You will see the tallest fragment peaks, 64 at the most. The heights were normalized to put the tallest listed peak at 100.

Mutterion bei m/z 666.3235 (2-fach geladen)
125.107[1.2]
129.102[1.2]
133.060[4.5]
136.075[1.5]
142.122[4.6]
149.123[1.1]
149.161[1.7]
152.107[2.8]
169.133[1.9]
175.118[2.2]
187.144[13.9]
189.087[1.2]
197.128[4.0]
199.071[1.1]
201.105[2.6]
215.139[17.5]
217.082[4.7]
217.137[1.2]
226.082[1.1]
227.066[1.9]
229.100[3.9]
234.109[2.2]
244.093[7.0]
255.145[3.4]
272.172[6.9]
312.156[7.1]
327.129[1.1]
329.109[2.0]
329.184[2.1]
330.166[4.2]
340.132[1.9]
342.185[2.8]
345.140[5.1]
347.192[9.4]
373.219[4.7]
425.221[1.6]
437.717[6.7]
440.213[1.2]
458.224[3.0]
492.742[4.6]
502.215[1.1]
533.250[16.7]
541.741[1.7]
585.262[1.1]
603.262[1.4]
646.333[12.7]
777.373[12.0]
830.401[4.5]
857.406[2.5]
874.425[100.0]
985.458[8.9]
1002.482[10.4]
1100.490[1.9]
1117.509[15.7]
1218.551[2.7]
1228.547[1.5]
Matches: {"LTDQPMIC[Carbamidomethyl]TPR": "99%"}
Modifications: carbamidomethylation on C8; Precursor mass error: -3.7 ppm; Share of listed intensity explained: 85%; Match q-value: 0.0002; Protein match: Retinol dehydrogenase 10 (RDH10, Q8IZV5); Protein's organism: Homo sapiens; Neutral mass: 1330.632 Da; Peptide ends: one end was not made by the enzyme
Labelled peaks: 175.12 = y1, 272.17 = y2, 373.22 = y3, 533.25 = y4, 646.33 = y5, 777.37 = y6, 874.43 = y7, 437.72 = y7²⁺, 1002.48 = y8, 1117.51 = y9, 1218.55 = y10, 215.14 = b2, 330.17 = b3, 458.22 = b4, 255.15 = y2-NH3, 857.41 = y7-NH3, 985.46 = y8-NH3, 492.74 = y8-H2O²⁺, 1100.49 = y9-NH3, 197.13 = b2-H2O, 312.16 = b3-H2O, 440.21 = b4-H2O, 187.14 = a2, 189.09 = int. TD-CO, 199.07 = int. TD-H2O, 201.11 = int. PM-CO, 217.08 = int. TD, 229.10 = int. PM, 244.09 = int. DQ, 327.13 = int. TDQ-H2O, 342.19 = int. PMI, 345.14 = int. TDQ, 502.22 = int. PMIC[Carbamidomethyl], 603.26 = int. PMIC[Carbamidomethyl]T

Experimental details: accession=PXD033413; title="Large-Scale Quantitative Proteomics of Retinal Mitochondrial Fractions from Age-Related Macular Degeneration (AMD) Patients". This one is from Homo sapiens. Sample details: material: retinal pigment epithelium, organelle-enriched fraction; clinical group: no AMD (Minnesota Grading System stage 1). Proteolysis was carried out with trypsin. Data were collected on Orbitrap Fusion Lumos.